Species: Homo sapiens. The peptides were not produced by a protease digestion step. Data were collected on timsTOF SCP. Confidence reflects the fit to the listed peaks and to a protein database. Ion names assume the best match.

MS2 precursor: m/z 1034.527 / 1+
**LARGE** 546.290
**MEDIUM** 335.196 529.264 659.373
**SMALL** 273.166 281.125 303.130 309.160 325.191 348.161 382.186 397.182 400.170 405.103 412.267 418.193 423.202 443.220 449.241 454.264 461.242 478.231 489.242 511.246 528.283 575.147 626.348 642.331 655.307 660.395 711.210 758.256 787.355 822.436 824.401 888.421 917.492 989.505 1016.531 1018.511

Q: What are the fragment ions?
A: 335.196 (y3), 449.241 (y4), 546.290 (y5), 659.373 (y6), 822.436 (y7), 489.242 (b4), 787.355 (b7), 888.421 (b8), 528.283 (y5-H2O), 529.264 (y5-NH3), 642.331 (y6-NH3), 348.161 (a3), 461.242 (a4), 1016.531 (precursor-H2O), 303.130 (int NST), 325.191 (int LPN)

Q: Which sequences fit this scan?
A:
  (-17.03)-QTYLPNSTK 0.99